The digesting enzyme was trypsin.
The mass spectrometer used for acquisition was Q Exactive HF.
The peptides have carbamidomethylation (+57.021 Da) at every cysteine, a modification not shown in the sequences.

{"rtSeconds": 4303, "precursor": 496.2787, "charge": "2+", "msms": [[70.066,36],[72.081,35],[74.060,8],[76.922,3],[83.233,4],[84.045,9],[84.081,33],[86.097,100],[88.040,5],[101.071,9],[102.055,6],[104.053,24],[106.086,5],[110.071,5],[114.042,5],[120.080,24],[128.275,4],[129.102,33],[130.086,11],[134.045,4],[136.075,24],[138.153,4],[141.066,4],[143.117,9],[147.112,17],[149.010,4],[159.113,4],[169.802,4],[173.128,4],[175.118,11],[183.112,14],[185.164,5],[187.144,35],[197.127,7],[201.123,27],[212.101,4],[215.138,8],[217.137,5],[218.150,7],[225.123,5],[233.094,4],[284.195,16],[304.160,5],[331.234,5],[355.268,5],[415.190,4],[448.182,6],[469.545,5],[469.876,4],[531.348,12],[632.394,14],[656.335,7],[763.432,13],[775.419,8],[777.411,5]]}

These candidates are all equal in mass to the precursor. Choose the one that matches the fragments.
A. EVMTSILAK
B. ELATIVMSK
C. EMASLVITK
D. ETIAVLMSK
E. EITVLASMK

Answer: A

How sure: 99%
Matched peaks: 72.081 = Imm-V, 74.060 = Imm-T, 84.045 = Imm-E-H2O, 84.081 = Imm-K-NH3, 86.097 = Imm-L/I, 102.055 = a1, 104.053 = Imm-M, 129.102 = y1-H2O, 130.086 = y1-NH3, 147.112 = y1, 201.123 = a2, 218.150 = y2, 233.094 = MT internal, 331.234 = y3, 531.348 = y5, 632.394 = y6, 763.432 = y7